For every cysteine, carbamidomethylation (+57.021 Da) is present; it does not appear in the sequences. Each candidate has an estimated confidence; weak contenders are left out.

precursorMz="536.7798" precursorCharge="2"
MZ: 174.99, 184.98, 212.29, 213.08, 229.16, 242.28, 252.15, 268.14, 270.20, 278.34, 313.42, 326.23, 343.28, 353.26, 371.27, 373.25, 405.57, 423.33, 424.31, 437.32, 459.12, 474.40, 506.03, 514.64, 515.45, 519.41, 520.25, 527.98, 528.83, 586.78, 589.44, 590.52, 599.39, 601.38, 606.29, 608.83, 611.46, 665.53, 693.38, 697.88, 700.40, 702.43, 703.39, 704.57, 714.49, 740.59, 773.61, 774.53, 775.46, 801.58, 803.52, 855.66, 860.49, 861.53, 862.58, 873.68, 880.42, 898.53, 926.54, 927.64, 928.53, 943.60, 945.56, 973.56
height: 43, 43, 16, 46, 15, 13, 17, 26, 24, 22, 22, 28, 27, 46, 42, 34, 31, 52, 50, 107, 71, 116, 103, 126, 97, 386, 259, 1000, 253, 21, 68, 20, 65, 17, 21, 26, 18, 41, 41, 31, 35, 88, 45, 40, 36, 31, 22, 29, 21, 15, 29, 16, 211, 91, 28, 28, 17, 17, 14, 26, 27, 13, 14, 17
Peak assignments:
373.25 y(3)
474.40 y(4)
589.44 y(5)
702.43 y(6)
803.52 y(7)
860.49 y(8)
213.08 b(2)
270.20 b(3)
371.27 b(4)
599.39 b(6)
700.40 b(7)
926.54 b(9)
252.15 b(3)-H2O
353.26 b(4)-H2O
343.28 a(4)
527.98 parent-H2O++
590.52 y(5) 13C
703.39 y(6) 13C
861.53 y(8) 13C
Top hit: (+26.02)-VSGTLDTPEK
Conf.: likely
Observed mass: 1071.545 Da

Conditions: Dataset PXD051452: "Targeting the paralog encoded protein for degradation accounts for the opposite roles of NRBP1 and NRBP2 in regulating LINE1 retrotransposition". Sample species: Homo sapiens. Sample details: strain: MCF-7; material: cells; extract: immunoprecipitate, in-gel trypsin digest. Proteins were digested with trypsin. Fragment tolerance: 0.5 m/z.